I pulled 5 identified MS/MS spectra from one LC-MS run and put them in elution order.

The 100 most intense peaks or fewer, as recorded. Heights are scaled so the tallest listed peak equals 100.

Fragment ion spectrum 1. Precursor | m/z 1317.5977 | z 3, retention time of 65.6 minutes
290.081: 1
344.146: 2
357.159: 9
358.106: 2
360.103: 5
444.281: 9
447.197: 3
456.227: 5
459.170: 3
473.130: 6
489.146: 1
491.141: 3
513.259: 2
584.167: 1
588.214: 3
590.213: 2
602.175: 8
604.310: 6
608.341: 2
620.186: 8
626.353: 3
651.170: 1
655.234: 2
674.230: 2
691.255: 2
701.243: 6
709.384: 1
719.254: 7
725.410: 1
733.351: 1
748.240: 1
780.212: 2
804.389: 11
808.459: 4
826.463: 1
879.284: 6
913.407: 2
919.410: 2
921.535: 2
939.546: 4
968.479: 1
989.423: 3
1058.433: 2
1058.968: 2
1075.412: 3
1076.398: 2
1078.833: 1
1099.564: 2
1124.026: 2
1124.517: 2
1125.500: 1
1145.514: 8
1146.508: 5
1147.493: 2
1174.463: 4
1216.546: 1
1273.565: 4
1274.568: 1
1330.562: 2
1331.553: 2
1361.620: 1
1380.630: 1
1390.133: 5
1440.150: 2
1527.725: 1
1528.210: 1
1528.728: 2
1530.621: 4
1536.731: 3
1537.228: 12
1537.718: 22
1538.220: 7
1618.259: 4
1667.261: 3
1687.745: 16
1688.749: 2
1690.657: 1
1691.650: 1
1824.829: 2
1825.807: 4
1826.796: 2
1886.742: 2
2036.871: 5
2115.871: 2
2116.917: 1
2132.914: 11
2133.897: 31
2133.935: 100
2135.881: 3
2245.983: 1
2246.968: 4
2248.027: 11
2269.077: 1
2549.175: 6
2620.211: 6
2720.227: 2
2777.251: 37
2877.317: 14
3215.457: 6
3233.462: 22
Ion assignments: 444.281: y4; 604.310: y5 +C[+57.0215]; 733.351: y6 +E; 804.389: y7 +A; 919.410: y8 +D; 1145.514: y10 +PE; 1216.546: y11 +A; 1273.565: y12 +G; 1687.745: y16; 1824.829: y17 +H; 2036.871: y19 +PD; 2133.935: y20 +P; 1124.026: y21++ +L; 2720.227: y26; 2777.251: y27 +G; 1536.731: y30++ +PVV; 1274.568: y36+++; 491.141: b4; 620.186: b5 +E; 719.254: b6 +V; 879.284: b7 +C[+57.0215]; 1075.412: b9 +PV; 1174.463: b10 +V; 2549.175: b24; 2116.917: y20-NH3; 1058.968: y20-NH3++; 1380.630: y27-NH3++; 1527.725: y30-H2O++; 3215.457: y31-NH3; 358.106: b3-H2O; 473.130: b4-H2O; 602.175: b5-H2O; 701.243: b6-H2O; 2245.983: b21-H2O; 691.255: a6; 290.081: int EC[+57.0215]; 344.146: int DEV; 357.159: int VC[+57.0215]P; 360.103: int DDE; 447.197: int PPDH; 456.227: int VC[+57.0215]PV; 459.170: int DDEV; 1124.517: y21++ isotope; 1146.508: y10 isotope; 1688.749: y16 isotope
ID: EMDDEVC[+57.0215]PVVGTATTVLPPDHPSTEGAPEDAEC[+57.0215]PVTK
Confidence: 0.99
Calculated mass: 3949.7544 Da
Bonds covered: 22 of 36
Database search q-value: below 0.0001
Source protein: Uncharacterized protein (SMACR_03617, A0A8S8ZZ68)
Position in protein: 87-123
Observed mass: 3949.771 Da
Residues the ladder does not order: M2-D4, P8-V9, T12-V16, P19-D20, P22-T24, P28-E29, P34-K37

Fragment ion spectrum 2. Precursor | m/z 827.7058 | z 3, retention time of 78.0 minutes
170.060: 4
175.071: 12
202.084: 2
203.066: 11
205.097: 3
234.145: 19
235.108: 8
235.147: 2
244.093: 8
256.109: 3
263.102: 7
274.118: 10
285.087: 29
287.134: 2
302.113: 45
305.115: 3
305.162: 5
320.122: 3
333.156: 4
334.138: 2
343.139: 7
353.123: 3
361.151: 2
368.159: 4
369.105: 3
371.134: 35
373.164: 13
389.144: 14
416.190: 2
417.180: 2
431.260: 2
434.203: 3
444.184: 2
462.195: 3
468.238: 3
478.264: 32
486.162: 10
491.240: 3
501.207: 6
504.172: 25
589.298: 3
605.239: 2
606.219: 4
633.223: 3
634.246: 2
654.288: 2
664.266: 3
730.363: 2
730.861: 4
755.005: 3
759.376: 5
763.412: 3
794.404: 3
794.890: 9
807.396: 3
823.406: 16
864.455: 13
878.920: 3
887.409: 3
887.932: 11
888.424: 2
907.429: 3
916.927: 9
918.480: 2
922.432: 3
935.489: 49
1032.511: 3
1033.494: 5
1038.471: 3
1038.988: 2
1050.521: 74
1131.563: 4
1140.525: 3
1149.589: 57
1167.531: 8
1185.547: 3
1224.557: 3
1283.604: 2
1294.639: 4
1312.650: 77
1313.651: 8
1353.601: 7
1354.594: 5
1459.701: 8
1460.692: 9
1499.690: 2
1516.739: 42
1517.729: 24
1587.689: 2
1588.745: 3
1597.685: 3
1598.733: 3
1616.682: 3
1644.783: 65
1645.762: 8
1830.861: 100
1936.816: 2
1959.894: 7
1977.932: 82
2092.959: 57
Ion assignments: 234.145: y2 +SK; 478.264: y4 +PF; 763.412: y6 +RE; 864.455: y7 +T; 935.489: y8 +A; 1050.521: y9 +D; 1149.589: y10 +V; 1312.650: y11 +Y; 730.363: y12++ +F; 1516.739: y13 +G; 1830.861: y17; 1977.932: y18 +F; 2092.959: y19 +D; 203.066: b2 +DS; 389.144: b3 +W; 504.172: b4 +D; 589.298: y5-H2O; 1032.511: y9-H2O; 1033.494: y9-NH3; 1294.639: y11-H2O; 907.429: y17-NH3++; 1038.471: y19-NH3++; 371.134: b3-H2O; 486.162: b4-H2O; 633.223: b5-H2O; 175.071: a2; 361.151: a3; 205.097: int FG; 235.108: int FS; 244.093: int GEG; 256.109: int SW-H2O; 263.102: int DF; 274.118: int SW; 302.113: int WD; 320.122: int DFG; 333.156: int GAGF; 334.138: int FGE; 368.159: int GFY; 235.147: y2 isotope; 1313.651: y11 isotope
ID: DSWDFGEGAGFYVDATREPFSK
Confidence: 0.99
Calculated mass: 2480.0921 Da
Bonds covered: 14 of 21
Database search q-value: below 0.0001
Source protein: S-formylglutathione hydrolase (SMACR_02251, A0A8S8ZJR2)
Position in protein: 198-219
Observed mass: 2480.096 Da
Residues the ladder does not order: D1-S2, G6-A9, R17-E18, P19-F20, S21-K22

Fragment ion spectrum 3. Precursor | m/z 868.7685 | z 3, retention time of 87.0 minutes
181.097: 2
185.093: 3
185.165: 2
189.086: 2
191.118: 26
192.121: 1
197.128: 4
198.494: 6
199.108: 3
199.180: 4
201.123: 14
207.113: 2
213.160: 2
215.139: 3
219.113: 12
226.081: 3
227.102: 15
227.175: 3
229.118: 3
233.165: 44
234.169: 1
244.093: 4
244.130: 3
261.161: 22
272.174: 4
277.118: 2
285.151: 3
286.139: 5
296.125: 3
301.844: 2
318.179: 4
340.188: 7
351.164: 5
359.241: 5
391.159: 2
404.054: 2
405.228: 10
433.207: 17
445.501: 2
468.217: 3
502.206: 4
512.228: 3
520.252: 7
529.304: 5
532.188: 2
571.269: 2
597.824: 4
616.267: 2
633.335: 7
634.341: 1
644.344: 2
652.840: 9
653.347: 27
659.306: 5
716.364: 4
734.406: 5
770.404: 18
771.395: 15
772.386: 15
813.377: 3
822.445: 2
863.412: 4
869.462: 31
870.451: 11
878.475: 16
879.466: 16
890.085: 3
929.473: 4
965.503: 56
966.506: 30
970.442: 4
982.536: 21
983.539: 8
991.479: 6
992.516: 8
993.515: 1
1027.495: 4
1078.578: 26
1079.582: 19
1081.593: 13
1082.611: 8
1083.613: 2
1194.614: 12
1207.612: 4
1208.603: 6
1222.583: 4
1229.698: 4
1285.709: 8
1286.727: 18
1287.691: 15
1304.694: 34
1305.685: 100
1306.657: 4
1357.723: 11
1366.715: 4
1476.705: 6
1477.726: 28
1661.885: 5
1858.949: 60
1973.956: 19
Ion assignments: 405.228: y3 +MVR; 520.252: y4 +D; 633.335: y5 +I; 770.404: y6 +H; 982.536: y8 +LV; 1285.709: y11 +GFV; 929.473: y17++; 219.113: b2 +AF; 965.503: y8-NH3; 734.406: y13-H2O++; 191.118: a2; 192.121: a2 isotope; 634.341: y5 isotope; 966.506: y8-NH3 isotope; 983.539: y8 isotope
ID: AFENGLDPTSSEAGFVLVHIDMVR
Confidence: 0.90
Calculated mass: 2603.2690 Da
Bonds covered: 8 of 23
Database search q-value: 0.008
Source protein: Indoleamine 2,3-dioxygenase (SMACR_08377, A0A8S8ZL20)
Position in protein: 169-192
Observed mass: 2603.284 Da
Residues the ladder does not order: A1-F2, E3-D7, P8-A13, G14-V16, L17-V18, M22-R24
Likely also present: FLGDPEISGSFLDIAR (2+), giving 261.161: b2; 318.179: b3; 359.241: y3; 433.207: b4; 659.306: b6; 772.386: b7; 878.475: y8

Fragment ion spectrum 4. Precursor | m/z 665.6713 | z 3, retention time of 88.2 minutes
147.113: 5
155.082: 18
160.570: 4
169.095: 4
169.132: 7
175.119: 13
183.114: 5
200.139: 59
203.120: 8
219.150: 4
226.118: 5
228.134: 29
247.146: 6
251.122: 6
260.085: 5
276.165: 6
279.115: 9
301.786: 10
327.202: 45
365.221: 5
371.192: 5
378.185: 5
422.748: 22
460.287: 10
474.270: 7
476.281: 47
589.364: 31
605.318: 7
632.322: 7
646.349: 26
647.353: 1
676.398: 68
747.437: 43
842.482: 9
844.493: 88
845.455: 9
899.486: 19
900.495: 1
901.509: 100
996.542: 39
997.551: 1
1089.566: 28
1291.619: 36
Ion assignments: 175.119: y1 +R; 276.165: y2 +T; 476.281: y4 +SL; 589.364: y5 +L; 676.398: y6 +S; 747.437: y7 +A; 844.493: y8 +P; 422.748: y8++; 901.509: y9 +G; 1089.566: y11 +GM; 1291.619: y13 +SD; 228.134: b2 +NL; 327.202: b3 +V; 474.270: b4 +F; 605.318: b5 +M; 365.221: y7-H2O++; 200.139: a2; 155.082: int GP; 169.095: int PA; 219.150: int VF-CO; 226.118: int GPA; 247.146: int VF; 251.122: int FM-CO; 260.085: int SDG; 279.115: int FM; 378.185: int VFM
ID: NLVFMVSDGMGPASLSLTR
Confidence: 0.99
Calculated mass: 1993.9965 Da
Bonds covered: 14 of 18
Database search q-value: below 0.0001
Source protein: Alkaline phosphatase (SMACR_01952, A0A8S8ZLL2)
Position in protein: 95-113
Observed mass: 1993.992 Da
Residues the ladder does not order: N1-L2, S7-D8, G9-M10, S16-L17

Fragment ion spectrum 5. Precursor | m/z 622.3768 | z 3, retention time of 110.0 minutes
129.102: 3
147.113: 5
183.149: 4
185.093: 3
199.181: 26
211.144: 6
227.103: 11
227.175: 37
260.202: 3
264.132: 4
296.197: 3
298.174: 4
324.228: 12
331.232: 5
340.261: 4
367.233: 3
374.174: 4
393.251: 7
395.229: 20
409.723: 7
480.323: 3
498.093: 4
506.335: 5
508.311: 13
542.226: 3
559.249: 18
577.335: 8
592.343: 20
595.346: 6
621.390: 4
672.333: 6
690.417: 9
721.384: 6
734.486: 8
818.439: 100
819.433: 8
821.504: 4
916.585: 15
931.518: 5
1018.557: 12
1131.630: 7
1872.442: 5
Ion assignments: 147.113: y1 +K; 260.202: y2 +L; 331.232: y3 +A; 592.343: y5 +FN; 721.384: y6 +E; 818.439: y7 +P; 409.723: y7++; 931.518: y8 +I; 1018.557: y9 +S; 1131.630: y10 +L; 227.175: b2 +LL; 340.261: b3 +L; 734.486: b7; 129.102: y1-H2O; 506.335: b5-H2O; 916.585: b9-H2O; 199.181: a2; 183.149: int LP-CO; 185.093: int PS; 211.144: int LP; 227.103: int PE; 298.174: int LPS; 324.228: int LLP; 395.229: int LPSP; 508.311: int PSPIL; 559.249: int PEFNA; 595.346: int PSPILS; 672.333: int PEFNAL
ID: LLLPSPILSIPEFNALK
Confidence: 0.99
Calculated mass: 1864.1074 Da
Bonds covered: 11 of 16
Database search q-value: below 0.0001
Source protein: Glutamate synthase [NADH] (SMACR_02431, A0A8S8ZNE8)
Position in protein: 616-632
Observed mass: 1864.109 Da
Residues the ladder does not order: P4-I7, F13-N14

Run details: Taxonomy: Sordaria macrospora. Sample details: strain: R19027 (wild type); genotype: wild type; genome: PRJNA391581; material: mycelium; time: 7 days; medium: BMM liquid medium; method: trypsin digestion, pH 8. Proteolysis: trypsin.